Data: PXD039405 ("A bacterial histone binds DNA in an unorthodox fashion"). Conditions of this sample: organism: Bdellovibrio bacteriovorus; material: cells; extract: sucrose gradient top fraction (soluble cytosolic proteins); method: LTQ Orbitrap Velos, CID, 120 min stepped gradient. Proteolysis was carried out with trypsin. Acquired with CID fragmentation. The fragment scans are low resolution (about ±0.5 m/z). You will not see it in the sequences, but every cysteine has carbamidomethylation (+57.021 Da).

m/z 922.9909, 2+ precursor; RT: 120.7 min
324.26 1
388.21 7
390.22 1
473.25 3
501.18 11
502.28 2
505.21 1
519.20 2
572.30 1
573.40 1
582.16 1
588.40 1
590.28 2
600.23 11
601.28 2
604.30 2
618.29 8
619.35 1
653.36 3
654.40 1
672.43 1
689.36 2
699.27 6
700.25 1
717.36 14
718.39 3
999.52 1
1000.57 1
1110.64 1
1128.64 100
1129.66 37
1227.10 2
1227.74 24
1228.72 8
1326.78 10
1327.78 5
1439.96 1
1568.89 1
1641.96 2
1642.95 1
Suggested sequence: EM[Oxidation]EIVVPDSQLSLAIGK 0.99
Modifications: oxidation on M2
Error: +3.9 ppm
Observed mass: 1843.967 Da
Fragment ions: 588.40 [y6], 1128.64 [y11], 1227.74 [y12], 1326.78 [y13], 519.20 [b4], 618.29 [b5], 717.36 [b6], 1641.96 [b15], 1110.64 [y11-H2O], 501.18 [b4-H2O], 600.23 [b5-H2O], 699.27 [b6-H2O], 689.36 [a6], 502.28 [b4-H2O iso1], 619.35 [b5 iso1], 700.25 [b6-H2O iso1], 718.39 [b6 iso1], 1129.66 [y11 iso1], 1228.72 [y12 iso1], 1327.78 [y13 iso1], 1642.95 [b15 iso1]